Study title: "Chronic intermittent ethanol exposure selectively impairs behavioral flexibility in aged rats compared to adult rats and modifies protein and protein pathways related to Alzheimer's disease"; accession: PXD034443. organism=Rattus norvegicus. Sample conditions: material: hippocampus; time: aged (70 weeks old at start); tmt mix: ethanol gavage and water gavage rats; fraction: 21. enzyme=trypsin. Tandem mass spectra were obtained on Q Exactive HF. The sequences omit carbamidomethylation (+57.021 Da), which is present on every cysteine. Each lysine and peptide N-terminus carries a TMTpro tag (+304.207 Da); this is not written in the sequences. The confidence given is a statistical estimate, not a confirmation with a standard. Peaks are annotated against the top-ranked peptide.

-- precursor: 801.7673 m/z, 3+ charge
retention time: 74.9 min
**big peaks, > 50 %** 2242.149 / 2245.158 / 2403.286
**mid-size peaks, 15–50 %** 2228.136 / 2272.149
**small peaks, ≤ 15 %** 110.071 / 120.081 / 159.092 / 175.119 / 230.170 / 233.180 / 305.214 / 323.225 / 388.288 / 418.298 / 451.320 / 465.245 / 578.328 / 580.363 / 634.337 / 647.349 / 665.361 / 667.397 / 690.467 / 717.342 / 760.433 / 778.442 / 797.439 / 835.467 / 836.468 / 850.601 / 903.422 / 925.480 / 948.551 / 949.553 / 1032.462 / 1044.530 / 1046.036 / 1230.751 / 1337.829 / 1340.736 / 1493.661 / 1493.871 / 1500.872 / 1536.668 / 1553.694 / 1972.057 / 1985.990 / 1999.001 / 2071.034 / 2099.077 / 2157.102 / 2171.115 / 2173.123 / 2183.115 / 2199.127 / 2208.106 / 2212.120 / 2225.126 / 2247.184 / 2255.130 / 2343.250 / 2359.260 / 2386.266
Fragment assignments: [(175.119, "y1"), (717.342, "y6"), (903.422, "y7"), (1553.694, "y13"), (1985.990, "y14"), (418.298, "b1"), (850.601, "b2"), (1500.872, "b8"), (1972.057, "b12"), (1536.668, "y13-17"), (835.467, "b9-17^2"), (2403.286, "precursor"), (159.092, "immonium W"), (305.214, "intact tag")]
Potential peptides:
1) LKPGTMIEWGNNWAR with a sodium ion in place of a proton (+21.982 Da); the site is not settled	40%
Measured neutral mass: 2402.280 Da